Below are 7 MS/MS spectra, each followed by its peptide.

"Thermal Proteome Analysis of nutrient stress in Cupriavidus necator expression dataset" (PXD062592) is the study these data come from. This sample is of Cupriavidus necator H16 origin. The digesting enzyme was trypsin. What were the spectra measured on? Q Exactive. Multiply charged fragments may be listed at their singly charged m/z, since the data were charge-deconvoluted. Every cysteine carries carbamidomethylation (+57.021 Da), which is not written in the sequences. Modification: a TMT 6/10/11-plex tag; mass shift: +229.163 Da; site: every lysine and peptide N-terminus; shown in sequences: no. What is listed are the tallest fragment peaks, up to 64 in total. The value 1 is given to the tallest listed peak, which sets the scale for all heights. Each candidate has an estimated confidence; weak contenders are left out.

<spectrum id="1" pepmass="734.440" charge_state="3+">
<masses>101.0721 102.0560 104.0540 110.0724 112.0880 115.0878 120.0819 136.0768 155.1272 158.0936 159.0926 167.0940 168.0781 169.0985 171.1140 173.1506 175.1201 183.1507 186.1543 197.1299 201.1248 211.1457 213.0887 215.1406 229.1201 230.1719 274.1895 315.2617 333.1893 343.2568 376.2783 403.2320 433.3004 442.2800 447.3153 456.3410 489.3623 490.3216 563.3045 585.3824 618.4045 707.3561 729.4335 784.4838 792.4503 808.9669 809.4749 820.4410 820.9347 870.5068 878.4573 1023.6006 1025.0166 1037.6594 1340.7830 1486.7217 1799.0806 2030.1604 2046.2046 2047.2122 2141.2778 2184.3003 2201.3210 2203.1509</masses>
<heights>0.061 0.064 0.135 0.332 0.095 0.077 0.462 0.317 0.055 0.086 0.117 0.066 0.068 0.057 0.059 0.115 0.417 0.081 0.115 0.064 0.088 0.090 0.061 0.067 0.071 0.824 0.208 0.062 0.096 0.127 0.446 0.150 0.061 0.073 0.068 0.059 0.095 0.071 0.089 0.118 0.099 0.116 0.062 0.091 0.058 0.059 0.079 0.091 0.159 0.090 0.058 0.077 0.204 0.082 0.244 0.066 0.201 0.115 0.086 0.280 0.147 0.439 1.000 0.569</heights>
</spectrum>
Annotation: 175.1201 -> y_1, 274.1895 -> y_2, 403.2320 -> y_3, 808.9669 -> y_11^2, 343.2568 -> b_1, 456.3410 -> b_2, 585.3824 -> b_3, 1799.0806 -> b_11, 158.0936 -> y_1-NH3, 315.2617 -> a_1, 2201.3210 -> parent, 102.0560 -> imm(E), 112.0880 -> imm(R-NH3), 120.0819 -> imm(F), 230.1719 -> tag ion, 809.4749 -> y_11^2 13C
Top hit: LLEPLRDLFKDEVR
Conf.: 90%
Lower-ranked matches: nothing close
Formula: C95[13C]8H171N23[15N]2O27; Protein: GMP synthase [glutamine-hydrolyzing] (guaA, Q0KA43); Location: 367-380; Taxon: Cupriavidus necator

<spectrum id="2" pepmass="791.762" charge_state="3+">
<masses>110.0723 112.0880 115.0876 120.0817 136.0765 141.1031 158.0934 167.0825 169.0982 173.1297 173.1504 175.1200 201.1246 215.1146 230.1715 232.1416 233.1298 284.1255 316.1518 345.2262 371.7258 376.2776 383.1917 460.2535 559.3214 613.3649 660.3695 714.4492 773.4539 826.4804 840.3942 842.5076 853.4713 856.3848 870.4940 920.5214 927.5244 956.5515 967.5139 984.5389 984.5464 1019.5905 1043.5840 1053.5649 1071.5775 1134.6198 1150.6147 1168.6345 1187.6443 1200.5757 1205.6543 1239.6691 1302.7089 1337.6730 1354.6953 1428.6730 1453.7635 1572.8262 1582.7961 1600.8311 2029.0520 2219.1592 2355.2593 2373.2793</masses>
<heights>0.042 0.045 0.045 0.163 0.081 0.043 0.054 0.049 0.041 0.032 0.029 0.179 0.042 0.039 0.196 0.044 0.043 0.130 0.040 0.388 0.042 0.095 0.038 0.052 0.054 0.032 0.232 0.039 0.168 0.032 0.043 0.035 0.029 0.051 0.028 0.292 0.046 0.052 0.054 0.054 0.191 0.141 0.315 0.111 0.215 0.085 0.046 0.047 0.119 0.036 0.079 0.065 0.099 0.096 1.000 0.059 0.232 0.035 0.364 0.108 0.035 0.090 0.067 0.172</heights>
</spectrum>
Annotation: 175.1200 -> y_1, 232.1416 -> y_2, 345.2262 -> y_3, 460.2535 -> y_4, 559.3214 -> y_5, 660.3695 -> y_6, 773.4539 -> y_7, 920.5214 -> y_8, 1019.5905 -> y_9, 1134.6198 -> y_10, 1205.6543 -> y_11, 1302.7089 -> y_12, 371.7258 -> b_4^2, 870.4940 -> b_6, 984.5389 -> b_7, 1071.5775 -> b_8, 1168.6345 -> b_9, 1239.6691 -> b_10, 1354.6953 -> b_11, 1453.7635 -> b_12, 1600.8311 -> b_13, 2029.0520 -> b_17, 158.0934 -> y_1-NH3, 215.1146 -> y_2-NH3, 1187.6443 -> y_11-H2O, 853.4713 -> b_6-NH3, 967.5139 -> b_7-NH3, 1053.5649 -> b_8-H2O, 1150.6147 -> b_9-H2O, 1337.6730 -> b_11-NH3, 842.5076 -> a_6, 956.5515 -> a_7, 1043.5840 -> a_8, 2373.2793 -> parent, 141.1031 -> int. PA-CO, 169.0982 -> int. PA, 173.1297 -> int. TV-CO, 201.1246 -> int. TV, 284.1255 -> int. PAD, 316.1518 -> int. TVD, 383.1917 -> int. PADV, 112.0880 -> imm(R-NH3), 120.0817 -> imm(F), 230.1715 -> tag ion
Top hit: IRNEGANSPADVFITVDIGR
Conf.: 99%
Lower-ranked matches: nothing close
Formula: C100[13C]4H170N29[15N]O33; Protein: ABC-type transporter, periplasmic component: FeTfamily (H16_A0759, Q0KDL4); Location: 71-90; Taxon: Cupriavidus necator

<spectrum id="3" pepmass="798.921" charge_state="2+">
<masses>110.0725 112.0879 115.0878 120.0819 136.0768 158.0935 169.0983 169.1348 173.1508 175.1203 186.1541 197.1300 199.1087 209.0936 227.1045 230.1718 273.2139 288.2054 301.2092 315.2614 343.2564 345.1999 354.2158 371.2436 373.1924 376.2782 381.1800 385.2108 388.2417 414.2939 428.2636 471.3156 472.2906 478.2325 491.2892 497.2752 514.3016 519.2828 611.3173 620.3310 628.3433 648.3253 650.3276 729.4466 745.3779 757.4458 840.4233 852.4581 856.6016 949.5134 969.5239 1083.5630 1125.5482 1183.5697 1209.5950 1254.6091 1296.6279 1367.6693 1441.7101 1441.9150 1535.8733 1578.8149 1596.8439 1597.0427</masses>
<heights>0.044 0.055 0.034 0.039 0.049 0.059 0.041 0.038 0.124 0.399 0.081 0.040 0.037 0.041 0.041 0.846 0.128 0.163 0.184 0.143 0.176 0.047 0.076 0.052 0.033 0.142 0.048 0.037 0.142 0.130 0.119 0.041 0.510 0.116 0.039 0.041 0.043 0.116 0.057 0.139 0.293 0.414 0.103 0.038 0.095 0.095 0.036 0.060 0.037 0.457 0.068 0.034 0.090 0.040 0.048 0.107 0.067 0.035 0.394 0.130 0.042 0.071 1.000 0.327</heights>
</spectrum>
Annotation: 175.1203 -> y_1, 371.2436 -> y_3, 472.2906 -> y_4, 852.4581 -> y_8, 949.5134 -> y_9, 1209.5950 -> y_11, 1296.6279 -> y_12, 301.2092 -> b_1, 388.2417 -> b_2, 519.2828 -> b_3, 648.3253 -> b_4, 745.3779 -> b_5, 1125.5482 -> b_9, 158.0935 -> y_1-NH3, 354.2158 -> y_3-NH3, 273.2139 -> a_1, 491.2892 -> a_3, 620.3310 -> a_4, 381.1800 -> int. PPAD, 478.2325 -> int. PPPAD, 112.0879 -> imm(R-NH3), 230.1718 -> tag ion
Top hit: ASMEPPPADTPVR
Conf.: 90%
Lower-ranked matches: nothing close
Formula: C66[13C]4H114N17[15N]O22S; Protein: Anti-sigma factor (prtR, Q0K0G3); Location: 53-65; Taxon: Cupriavidus necator

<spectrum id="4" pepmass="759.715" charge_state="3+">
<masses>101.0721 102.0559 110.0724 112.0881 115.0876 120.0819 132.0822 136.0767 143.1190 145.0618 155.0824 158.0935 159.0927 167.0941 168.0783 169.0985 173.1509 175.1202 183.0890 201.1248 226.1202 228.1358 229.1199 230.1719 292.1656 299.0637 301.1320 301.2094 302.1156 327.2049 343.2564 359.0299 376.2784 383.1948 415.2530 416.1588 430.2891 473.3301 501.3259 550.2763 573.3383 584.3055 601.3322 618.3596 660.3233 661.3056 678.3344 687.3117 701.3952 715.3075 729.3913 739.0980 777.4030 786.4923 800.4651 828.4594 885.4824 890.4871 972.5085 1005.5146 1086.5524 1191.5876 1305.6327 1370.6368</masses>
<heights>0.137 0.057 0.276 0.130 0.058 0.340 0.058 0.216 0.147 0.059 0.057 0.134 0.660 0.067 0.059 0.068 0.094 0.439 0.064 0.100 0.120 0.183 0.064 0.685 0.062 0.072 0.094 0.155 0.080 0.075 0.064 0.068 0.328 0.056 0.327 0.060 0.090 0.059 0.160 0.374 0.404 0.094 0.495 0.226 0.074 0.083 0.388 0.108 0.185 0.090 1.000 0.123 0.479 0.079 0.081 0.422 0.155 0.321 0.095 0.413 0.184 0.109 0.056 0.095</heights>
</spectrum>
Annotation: 175.1202 -> y_1, 550.2763 -> y_5, 678.3344 -> y_6, 777.4030 -> y_7, 890.4871 -> y_8, 1005.5146 -> y_9, 1191.5876 -> y_10, 1305.6327 -> y_11, 301.2094 -> b_1, 415.2530 -> b_2, 601.3322 -> b_3, 729.3913 -> b_4, 828.4594 -> b_5, 885.4824 -> b_6, 972.5085 -> b_7, 1086.5524 -> b_8, 158.0935 -> y_1-NH3, 661.3056 -> y_6-NH3, 584.3055 -> b_3-NH3, 1370.6368 -> b_10-NH3, 573.3383 -> a_3, 701.3952 -> a_4, 800.4651 -> a_5, 145.0618 -> int. GS, 201.1248 -> int. DI-CO, 228.1358 -> int. QV, 229.1199 -> int. DI, 301.1320 -> int. NW, 302.1156 -> int. WD, 416.1588 -> int. NWD, 101.0721 -> imm(Q), 112.0881 -> imm(R-NH3), 120.0819 -> imm(F), 159.0927 -> imm(W), 230.1719 -> tag ion
Top hit: ANWQVGSNWDIVQGNGFR
Conf.: 99%
Lower-ranked matches: nothing close
Formula: C99[13C]4H150N29[15N]O29; Protein: Uncharacterized protein (H16_B1069, Q0K2B4); Location: 2-19; Taxon: Cupriavidus necator

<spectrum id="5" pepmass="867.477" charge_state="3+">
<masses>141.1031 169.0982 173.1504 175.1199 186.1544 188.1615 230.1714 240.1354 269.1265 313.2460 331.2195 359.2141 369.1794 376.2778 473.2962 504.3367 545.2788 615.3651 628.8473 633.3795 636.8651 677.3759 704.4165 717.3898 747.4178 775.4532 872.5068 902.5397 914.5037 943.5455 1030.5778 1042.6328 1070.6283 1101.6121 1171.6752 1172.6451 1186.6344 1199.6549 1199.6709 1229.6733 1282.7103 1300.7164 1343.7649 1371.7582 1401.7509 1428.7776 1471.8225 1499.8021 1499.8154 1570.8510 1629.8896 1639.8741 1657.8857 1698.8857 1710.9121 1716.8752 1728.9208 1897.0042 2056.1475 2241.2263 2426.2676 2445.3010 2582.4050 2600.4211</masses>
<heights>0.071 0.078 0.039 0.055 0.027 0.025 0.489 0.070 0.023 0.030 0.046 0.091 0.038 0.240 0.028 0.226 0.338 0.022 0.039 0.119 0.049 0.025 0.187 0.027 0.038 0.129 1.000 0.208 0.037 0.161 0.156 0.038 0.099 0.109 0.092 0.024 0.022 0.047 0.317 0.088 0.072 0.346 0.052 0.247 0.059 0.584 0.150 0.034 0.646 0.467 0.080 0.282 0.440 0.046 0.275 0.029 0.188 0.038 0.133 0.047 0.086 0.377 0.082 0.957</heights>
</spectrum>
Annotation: 376.2778 -> y_1, 504.3367 -> y_2, 633.3795 -> y_3, 704.4165 -> y_4, 775.4532 -> y_5, 872.5068 -> y_6, 943.5455 -> y_7, 1030.5778 -> y_8, 1101.6121 -> y_9, 1172.6451 -> y_10, 1229.6733 -> y_11, 1401.7509 -> y_13, 1698.8857 -> y_16, 2056.1475 -> y_17, 359.2141 -> b_1, 545.2788 -> b_3, 902.5397 -> b_4, 1070.6283 -> b_6, 1199.6709 -> b_7, 1300.7164 -> b_8, 1371.7582 -> b_9, 1428.7776 -> b_10, 1499.8154 -> b_11, 1570.8510 -> b_12, 1657.8857 -> b_13, 1728.9208 -> b_14, 1897.0042 -> b_16, 615.3651 -> y_3-H2O, 1282.7103 -> b_8-H2O, 677.3759 -> b_9-H2O^2, 1639.8741 -> b_13-H2O, 1710.9121 -> b_14-H2O, 331.2195 -> a_1, 1042.6328 -> a_6, 1171.6752 -> a_7, 1343.7649 -> a_9, 1471.8225 -> a_11, 1629.8896 -> a_13, 2600.4211 -> parent, 141.1031 -> int. PA-CO, 169.0982 -> int. PA, 240.1354 -> int. APA, 369.1794 -> int. PAAE, 473.2962 -> int. DK, 230.1714 -> tag ion
Top hit: EADKPAETAGAASAPAAEQK
Conf.: 99%
Lower-ranked matches: nothing close
Formula: C103[13C]12H189N26[15N]3O38; Protein: ABC-type transporter, periplasmic component (H16_A0935, Q0KD40); Location: 27-46; Taxon: Cupriavidus necator

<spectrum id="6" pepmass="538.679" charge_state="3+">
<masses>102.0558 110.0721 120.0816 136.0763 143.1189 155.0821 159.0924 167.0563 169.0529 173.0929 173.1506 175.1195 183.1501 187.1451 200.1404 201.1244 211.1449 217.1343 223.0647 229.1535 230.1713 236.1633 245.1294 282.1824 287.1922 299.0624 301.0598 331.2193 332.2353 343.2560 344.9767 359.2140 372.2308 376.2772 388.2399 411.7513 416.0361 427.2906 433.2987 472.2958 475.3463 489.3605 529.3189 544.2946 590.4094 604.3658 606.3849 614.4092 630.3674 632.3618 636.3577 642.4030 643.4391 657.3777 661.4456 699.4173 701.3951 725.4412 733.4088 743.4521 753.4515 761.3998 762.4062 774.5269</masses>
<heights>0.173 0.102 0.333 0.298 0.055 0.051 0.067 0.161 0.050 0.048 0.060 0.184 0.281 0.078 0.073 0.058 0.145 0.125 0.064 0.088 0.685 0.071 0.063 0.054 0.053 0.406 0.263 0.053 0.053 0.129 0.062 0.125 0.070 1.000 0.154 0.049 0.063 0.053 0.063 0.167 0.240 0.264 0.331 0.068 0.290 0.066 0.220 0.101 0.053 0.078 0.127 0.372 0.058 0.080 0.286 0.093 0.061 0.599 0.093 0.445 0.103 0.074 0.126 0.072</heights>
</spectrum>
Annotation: 376.2772 -> y_1, 489.3605 -> y_2, 590.4094 -> y_3, 661.4456 -> y_4, 774.5269 -> y_5, 359.2140 -> b_1, 472.2958 -> b_2, 529.3189 -> b_3, 642.4030 -> b_4, 743.4521 -> b_5, 287.1922 -> y_3-NH3^2, 643.4391 -> y_4-H2O, 427.2906 -> y_6-H2O^2, 725.4412 -> b_5-H2O, 331.2193 -> a_1, 614.4092 -> a_4, 282.1824 -> int. PLA, 102.0558 -> imm(E), 230.1713 -> tag ion
Top hit: ELGLTPLATIK
Conf.: 99%
Lower-ranked matches: nothing close
Formula: C69[13C]8H134N14[15N]2O20; Protein: Acetyl-CoA acetyltransferase (phaA, P14611); Location: 267-277; Taxon: Cupriavidus necator

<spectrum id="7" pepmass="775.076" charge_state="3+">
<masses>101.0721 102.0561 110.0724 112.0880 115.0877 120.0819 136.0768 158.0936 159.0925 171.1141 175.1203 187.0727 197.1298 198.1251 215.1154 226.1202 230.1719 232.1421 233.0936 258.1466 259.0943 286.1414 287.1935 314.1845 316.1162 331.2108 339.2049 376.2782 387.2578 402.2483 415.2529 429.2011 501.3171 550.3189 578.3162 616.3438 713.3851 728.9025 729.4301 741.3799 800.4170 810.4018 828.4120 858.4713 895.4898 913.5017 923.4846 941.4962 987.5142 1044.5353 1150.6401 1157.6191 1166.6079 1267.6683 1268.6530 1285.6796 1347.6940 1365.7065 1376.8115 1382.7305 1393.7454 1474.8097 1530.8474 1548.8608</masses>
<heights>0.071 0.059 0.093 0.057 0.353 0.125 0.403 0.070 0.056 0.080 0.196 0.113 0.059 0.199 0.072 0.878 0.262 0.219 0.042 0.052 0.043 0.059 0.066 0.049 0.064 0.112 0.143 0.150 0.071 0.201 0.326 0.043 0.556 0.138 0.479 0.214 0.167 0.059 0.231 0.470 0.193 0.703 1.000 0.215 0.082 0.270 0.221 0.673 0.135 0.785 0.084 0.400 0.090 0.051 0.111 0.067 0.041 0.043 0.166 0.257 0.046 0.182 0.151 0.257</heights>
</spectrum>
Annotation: 175.1203 -> y_1, 232.1421 -> y_2, 331.2108 -> y_3, 402.2483 -> y_4, 501.3171 -> y_5, 616.3438 -> y_6, 729.4301 -> y_7, 858.4713 -> y_8, 987.5142 -> y_9, 1044.5353 -> y_10, 1157.6191 -> y_11, 1285.6796 -> y_12, 1382.7305 -> y_13, 287.1935 -> b_1, 415.2529 -> b_2, 578.3162 -> b_3, 741.3799 -> b_4, 828.4120 -> b_5, 941.4962 -> b_6, 1166.6079 -> b_8, 158.0936 -> y_1-NH3, 215.1154 -> y_2-NH3, 314.1845 -> y_3-NH3, 1267.6683 -> y_12-H2O, 1268.6530 -> y_12-NH3, 1365.7065 -> y_13-NH3, 810.4018 -> b_5-H2O, 923.4846 -> b_6-H2O, 387.2578 -> a_2, 550.3189 -> a_3, 713.3851 -> a_4, 800.4170 -> a_5, 913.5017 -> a_6, 171.1141 -> int. LG, 187.0727 -> int. GE, 198.1251 -> int. PQ-CO, 226.1202 -> int. PQ, 259.0943 -> int. EE, 286.1414 -> int. DVA, 316.1162 -> int. GEE, 339.2049 -> int. LPQ, 429.2011 -> int. LGEE, 101.0721 -> imm(Q), 102.0561 -> imm(E), 112.0880 -> imm(R-NH3), 136.0768 -> imm(Y), 230.1719 -> tag ion
Top hit: GQYYSLPQLGEELDVAVGR
Conf.: 99%
Lower-ranked matches: nothing close
Formula: C101[13C]4H164N25[15N]O33; Protein: Aconitate hydratase (acnA, Q0K8F1); Location: 20-38; Taxon: Cupriavidus necator